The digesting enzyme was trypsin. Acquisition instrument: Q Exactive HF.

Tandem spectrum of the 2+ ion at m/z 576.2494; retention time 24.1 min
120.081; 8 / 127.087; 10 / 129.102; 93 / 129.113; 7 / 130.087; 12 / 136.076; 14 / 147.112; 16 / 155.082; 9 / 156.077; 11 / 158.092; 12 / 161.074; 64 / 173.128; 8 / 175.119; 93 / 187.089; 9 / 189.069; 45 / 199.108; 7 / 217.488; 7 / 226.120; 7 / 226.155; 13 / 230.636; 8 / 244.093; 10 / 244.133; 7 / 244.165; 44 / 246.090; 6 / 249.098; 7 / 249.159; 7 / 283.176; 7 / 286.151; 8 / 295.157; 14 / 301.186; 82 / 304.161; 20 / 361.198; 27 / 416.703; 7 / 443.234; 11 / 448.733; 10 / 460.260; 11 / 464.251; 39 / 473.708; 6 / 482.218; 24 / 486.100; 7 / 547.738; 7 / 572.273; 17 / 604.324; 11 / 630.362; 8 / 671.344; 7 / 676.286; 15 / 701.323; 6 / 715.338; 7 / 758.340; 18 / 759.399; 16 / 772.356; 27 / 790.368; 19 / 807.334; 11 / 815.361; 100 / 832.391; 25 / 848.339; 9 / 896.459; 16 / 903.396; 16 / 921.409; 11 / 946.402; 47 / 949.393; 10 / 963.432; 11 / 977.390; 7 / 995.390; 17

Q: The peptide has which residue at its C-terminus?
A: Arginine (R)

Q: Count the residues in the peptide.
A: Length: 10 residues.

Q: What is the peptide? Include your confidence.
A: GMMGGEERER (99%)

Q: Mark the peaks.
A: R immonium at 129.113, y_1-NH3 at 158.092, a_2 at 161.074, y_1 at 175.119, b_2 at 189.069, internal GGE at 244.093, internal MGG at 246.090, y_2-H2O at 286.151, y_2 at 304.161, y_7^2+ at 416.703, y_3-NH3 at 443.234, y_3 at 460.260, y_8-NH3^2+ at 473.708, y_8^2+ at 482.218, y_9^2+ at 547.738, y_4-NH3 at 572.273, y_5-NH3 at 701.323, y_6-NH3 at 758.340, y_7-NH3 at 815.361, y_7 at 832.391, b_8 at 848.339, y_8-NH3 at 946.402, a_9 at 949.393, y_8 at 963.432, b_9 at 977.390